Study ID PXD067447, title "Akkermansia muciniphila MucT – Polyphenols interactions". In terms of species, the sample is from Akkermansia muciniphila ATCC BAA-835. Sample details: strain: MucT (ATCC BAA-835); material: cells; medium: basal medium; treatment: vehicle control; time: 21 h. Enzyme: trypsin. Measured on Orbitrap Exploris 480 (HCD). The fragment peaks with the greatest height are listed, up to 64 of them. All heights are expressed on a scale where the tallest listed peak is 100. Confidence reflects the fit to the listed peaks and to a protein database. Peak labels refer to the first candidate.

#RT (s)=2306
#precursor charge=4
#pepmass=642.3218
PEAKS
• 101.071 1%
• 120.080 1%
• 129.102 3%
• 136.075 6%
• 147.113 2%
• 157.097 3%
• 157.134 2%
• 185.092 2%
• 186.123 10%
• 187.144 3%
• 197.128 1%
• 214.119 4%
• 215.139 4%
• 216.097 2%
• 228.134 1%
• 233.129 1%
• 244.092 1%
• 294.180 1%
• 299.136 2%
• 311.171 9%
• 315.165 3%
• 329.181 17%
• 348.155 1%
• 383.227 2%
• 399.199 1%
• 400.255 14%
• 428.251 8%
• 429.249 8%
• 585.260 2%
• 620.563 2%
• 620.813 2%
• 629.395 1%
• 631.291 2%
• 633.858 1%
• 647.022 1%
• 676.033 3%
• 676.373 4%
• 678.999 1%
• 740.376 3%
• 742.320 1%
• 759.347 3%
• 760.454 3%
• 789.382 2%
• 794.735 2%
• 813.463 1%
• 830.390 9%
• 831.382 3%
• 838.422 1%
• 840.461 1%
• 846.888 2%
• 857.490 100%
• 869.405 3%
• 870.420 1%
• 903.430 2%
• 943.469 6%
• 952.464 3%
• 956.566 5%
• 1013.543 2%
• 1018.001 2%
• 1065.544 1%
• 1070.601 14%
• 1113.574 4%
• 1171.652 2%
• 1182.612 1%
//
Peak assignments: y1 = 147.113, y7 = 838.422, y8 = 952.464, y9 = 1065.544, y14^2 = 846.888, y15^2 = 903.430, y17^2 = 1018.001, y17^3 = 678.999, y19^3 = 740.376, y20^3 = 794.735, y21^4 = 620.563, b2 = 185.092, b3 = 348.155, y1-H2O = 129.102, y2-H2O = 186.123, y3-H2O = 315.165, a2 = 157.097, int. LN = 228.134, immonium F = 120.080, immonium Y = 136.075, y21^4 iso1 = 620.813
Matches:
1. SPYAITKLDGEYYLNMFRAEGK (0.90)
Theoretical neutral mass: 2565.2574 Da
Precursor mass error: +0.3 ppm
Bonds covered: 10 of 21
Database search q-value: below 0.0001
Source protein: NAD-dependent epimerase/dehydratase (Amuc_0029, B2UL87)
Residues: 138-159
Organism: Akkermansia muciniphila
Likely interfering peptide: LTNVPMLEVLR (2+), giving b2 = 215.139, b3 = 329.181, b4 = 428.251, y5 = 629.395, y7 = 857.490, y9 = 1070.601, y10 = 1171.652